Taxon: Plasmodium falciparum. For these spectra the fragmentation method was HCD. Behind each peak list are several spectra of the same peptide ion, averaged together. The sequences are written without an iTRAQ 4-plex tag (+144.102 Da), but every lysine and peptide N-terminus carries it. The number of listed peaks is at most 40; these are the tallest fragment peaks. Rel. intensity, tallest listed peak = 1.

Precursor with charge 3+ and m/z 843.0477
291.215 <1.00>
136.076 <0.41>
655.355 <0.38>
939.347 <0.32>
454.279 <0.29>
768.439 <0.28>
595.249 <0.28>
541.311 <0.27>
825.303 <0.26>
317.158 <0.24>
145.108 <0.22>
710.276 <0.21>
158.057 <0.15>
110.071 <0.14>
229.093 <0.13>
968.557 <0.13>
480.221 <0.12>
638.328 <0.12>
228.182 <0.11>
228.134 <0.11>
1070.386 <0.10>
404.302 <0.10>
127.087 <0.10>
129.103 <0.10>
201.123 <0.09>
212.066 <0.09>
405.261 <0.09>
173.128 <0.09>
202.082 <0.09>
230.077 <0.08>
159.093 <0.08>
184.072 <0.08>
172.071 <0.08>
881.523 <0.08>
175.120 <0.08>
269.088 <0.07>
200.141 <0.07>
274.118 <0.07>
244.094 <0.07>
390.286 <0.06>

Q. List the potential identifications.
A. GDYDDDNMGNNGFSIINSYK
Chance of being right: 99%
Other candidates: -

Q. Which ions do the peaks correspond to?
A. 136.076 (imm(Y)), 145.108 (cleaved tag), 172.071 (GN internal), 173.128 (SI-CO internal), 184.072 (NS-H2O internal), 200.141 (IN-CO internal), 201.123 (SI internal), 202.082 (NS internal), 228.134 (IN internal), 229.093 (NN internal), 230.077 (DN internal), 291.215 (y1), 317.158 (b2), 454.279 (y2), 480.221 (b3), 541.311 (y3), 595.249 (b4), 638.328 (y4-NH3), 655.355 (y4), 710.276 (b5), 768.439 (y5), 825.303 (b6), 881.523 (y6), 939.347 (b7), 968.557 (y7), 1070.386 (b8)

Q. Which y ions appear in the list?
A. y1, y2, y3, y4, y5, y6 and y7.